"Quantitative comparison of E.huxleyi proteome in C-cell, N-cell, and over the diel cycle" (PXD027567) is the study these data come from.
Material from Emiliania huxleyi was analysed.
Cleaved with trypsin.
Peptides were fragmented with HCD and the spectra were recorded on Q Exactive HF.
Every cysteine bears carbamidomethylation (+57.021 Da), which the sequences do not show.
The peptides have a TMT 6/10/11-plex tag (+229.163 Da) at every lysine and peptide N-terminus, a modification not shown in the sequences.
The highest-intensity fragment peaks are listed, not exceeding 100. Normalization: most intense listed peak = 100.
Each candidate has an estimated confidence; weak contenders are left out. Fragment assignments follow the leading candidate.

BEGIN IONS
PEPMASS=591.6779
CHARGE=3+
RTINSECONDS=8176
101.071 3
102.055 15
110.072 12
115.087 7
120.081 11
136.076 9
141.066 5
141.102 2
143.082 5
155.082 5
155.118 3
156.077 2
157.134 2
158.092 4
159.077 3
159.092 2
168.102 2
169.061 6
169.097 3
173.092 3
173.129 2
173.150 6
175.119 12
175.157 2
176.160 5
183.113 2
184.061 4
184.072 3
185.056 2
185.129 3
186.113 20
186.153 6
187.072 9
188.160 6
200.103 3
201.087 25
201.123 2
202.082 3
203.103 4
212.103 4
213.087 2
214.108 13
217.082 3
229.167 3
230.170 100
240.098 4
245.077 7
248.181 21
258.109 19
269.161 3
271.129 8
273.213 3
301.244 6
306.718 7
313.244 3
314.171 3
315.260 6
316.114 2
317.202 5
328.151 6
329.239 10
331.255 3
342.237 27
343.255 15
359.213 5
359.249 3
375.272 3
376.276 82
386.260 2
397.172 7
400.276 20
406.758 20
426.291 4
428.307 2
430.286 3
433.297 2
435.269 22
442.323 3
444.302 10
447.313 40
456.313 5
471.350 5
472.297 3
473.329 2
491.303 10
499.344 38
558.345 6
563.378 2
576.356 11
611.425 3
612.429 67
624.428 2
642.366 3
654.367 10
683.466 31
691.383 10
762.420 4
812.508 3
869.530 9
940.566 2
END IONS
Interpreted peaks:
y_1 376.28
y_2 447.31
y_3 576.36
y_4 691.38
y_5 762.42
b_1 329.24
b_2 400.28
b_3 499.34
b_4 612.43
b_5 683.47
b_6 812.51
b_7 869.53
b_8 940.57
y_1-NH3 359.25
y_2-NH3 430.29
y_3-H2O 558.35
a_1 301.24
a_3 471.35
internal GAA 200.10
internal AEG-H2O 240.10
internal AEG 258.11
internal LAE 314.17
internal ADE 316.11
imm(E) 102.06
intact tag 230.17
Possible identities:
* VAVLAEGAAADEAK (0.99)
Elemental formula: C72[13C]8H135N17[15N]2O25
Precursor error: +1.9 ppm
Share of listed intensity explained: 52%
Bonds covered: 13 of 13
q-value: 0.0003
From protein: Ribosomal protein (EMIHUDRAFT_468608, R1F730)
Organism: Emiliania huxleyi
Order not fixed by the main ion series: none